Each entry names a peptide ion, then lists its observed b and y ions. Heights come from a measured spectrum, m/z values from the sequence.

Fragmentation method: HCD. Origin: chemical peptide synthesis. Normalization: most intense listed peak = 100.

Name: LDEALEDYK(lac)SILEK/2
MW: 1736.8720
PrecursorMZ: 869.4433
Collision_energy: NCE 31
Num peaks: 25
147.113 49 y_1+
229.118 100 b_2+
276.155 36 y_2+
358.161 69 b_3+
389.239 41 y_3+
429.198 66 b_4+
502.324 18 y_4+
534.285 1 y_8++
575.269 1 b_9++
589.356 41 y_5+
655.348 7 y_10++
671.325 9 b_6+
675.327 5 b_11++
755.388 2 y_12++
786.352 1 b_7+
789.472 18 y_6+
949.415 2 b_8+
952.535 29 y_7+
1067.562 32 y_8+
1149.531 6 b_9+
1196.604 62 y_9+
1309.689 22 y_10+
1349.647 1 b_11+
1380.726 14 y_11+
1509.768 4 y_12+

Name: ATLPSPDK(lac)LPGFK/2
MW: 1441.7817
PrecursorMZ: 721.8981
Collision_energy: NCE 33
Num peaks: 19
147.113 14 y_1+
173.092 16 b_2+
286.176 2 b_3+
294.181 6 y_2+
351.203 7 y_3+
383.229 1 b_4+
438.745 2 y_7++
448.255 100 y_4+
487.271 95 y_8++
530.787 17 y_9++
561.340 18 y_5+
579.314 58 y_10++
635.856 8 y_11++
761.456 21 y_6+
876.483 33 y_7+
973.535 98 y_8+
1060.567 36 y_9+
1157.620 86 y_10+
1270.704 3 y_11+

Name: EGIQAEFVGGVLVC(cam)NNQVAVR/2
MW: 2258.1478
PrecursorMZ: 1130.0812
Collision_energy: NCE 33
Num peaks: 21
175.119 24 y_1+
187.071 8 b_2+
274.187 5 y_2+
300.155 5 b_3+
345.224 6 y_3+
444.293 3 y_4+
499.251 4 b_5+
628.294 4 b_6+
775.362 3 b_7+
800.437 6 y_7+
960.468 32 y_8+
1059.536 27 y_9+
1087.542 3 b_11+
1172.620 38 y_10+
1271.689 9 y_11+
1328.710 22 y_12+
1385.732 100 y_13+
1484.800 35 y_14+
1631.869 30 y_15+
1760.911 15 y_16+
1831.948 9 y_17+

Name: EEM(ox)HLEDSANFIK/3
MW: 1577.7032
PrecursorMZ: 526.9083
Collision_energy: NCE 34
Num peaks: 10
147.113 100 y_1+
260.197 71 y_2+
407.265 36 y_3+
521.308 74 y_4+
587.299 12 y_10++
592.345 69 y_5+
679.377 38 y_6+
794.404 74 y_7+
923.447 21 y_8+
1036.531 16 y_9+

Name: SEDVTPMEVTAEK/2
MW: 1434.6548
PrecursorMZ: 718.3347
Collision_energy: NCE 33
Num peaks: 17
147.113 10 y_1+
217.082 38 b_2+
276.155 2 y_2+
332.109 93 b_3+
347.193 7 y_3+
431.177 6 b_4+
448.240 19 y_4+
452.726 10 y_8++
503.250 6 y_9++
532.225 9 b_5+
547.309 10 y_5+
676.351 9 y_6+
807.392 7 y_7+
904.444 100 y_8+
1005.492 51 y_9+
1104.561 8 y_10+
1219.588 16 y_11+

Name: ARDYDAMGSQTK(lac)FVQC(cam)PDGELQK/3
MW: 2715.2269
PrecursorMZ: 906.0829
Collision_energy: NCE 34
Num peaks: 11
147.113 38 y_1+
388.255 18 y_3+
484.201 19 b_9++
574.320 34 y_5+
689.346 22 y_6+
692.300 27 b_6+
786.399 100 y_7+
823.340 22 b_7+
967.394 31 b_9+
1196.500 43 b_11+
1396.616 25 b_12+

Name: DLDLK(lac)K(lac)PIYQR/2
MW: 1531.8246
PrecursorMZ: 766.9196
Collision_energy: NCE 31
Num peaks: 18
175.119 15 y_1+
229.118 28 b_2+
303.178 5 y_2+
338.692 1 y_5++
344.145 54 b_3+
429.234 18 b_6++
457.229 7 b_4+
466.241 14 y_3+
538.809 6 y_7++
579.325 2 y_4+
595.351 1 y_8++
657.345 6 b_5+
676.378 100 y_5+
857.461 3 b_6+
876.494 58 y_6+
1076.610 30 y_7+
1189.694 4 y_8+
1304.721 5 y_9+